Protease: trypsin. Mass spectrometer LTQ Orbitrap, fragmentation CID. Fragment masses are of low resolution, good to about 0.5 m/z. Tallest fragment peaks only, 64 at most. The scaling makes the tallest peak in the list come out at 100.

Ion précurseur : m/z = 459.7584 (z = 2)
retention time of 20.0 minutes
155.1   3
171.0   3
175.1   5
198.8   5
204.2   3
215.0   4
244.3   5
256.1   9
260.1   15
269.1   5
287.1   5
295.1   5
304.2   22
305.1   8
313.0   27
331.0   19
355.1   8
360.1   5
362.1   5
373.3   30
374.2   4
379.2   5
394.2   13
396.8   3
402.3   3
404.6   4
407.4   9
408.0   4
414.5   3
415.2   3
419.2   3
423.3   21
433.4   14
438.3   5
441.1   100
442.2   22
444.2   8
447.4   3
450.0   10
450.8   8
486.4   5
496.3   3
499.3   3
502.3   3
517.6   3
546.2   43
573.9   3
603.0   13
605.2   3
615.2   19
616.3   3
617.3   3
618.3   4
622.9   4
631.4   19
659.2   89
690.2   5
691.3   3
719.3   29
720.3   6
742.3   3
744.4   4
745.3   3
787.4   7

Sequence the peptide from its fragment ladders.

Precursor record: m/z 459.7584 | charge 2+ | neutral mass 917.502 Da.

y series, read from the C-terminus, beginning at water plus a proton (19.018):
y1 175.1: +156.1 = R
y2 304.2: +129.1 = E
y3 433.4: +129.2 = E
y4 546.2: +112.8 = L/I
y5 659.2: +113.0 = L/I
y6 787.4: +128.2 = K/Q
Subtracting the last y ion from MH+: 131.1 = M

b-ion series, N-terminus onward, starting at 1.007 (a proton):
b2 260.1: +259.1 = perhaps C(+57.02) + V, or K/Q + M (order unknown)
b3 373.3: +113.2 = L/I
b4 486.4: +113.1 = L/I
b5 615.2: +128.8 = E
b6 744.4: +129.2 = E
From the last b ion to the whole peptide (MH+, less water): 156.1 = R

Answer: the peptide is MKLLEER, with calculated mass 917.500 Da. Caveat: nothing in these steps tells L from I or K from Q.

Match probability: 0.99
Ion assignments: y1 (175.1), b2 (260.1), y2-17 (287.1), y2 (304.2), b3-18 (355.1), b3 (373.3), b3 M+1 (374.2), y6^2 (394.2), y3 (433.4), parent-18^2 (450.8), b4 (486.4), y4 (546.2), b5 (615.2), b5 M+1 (616.3), y5 (659.2), b6 (744.4), y6 (787.4)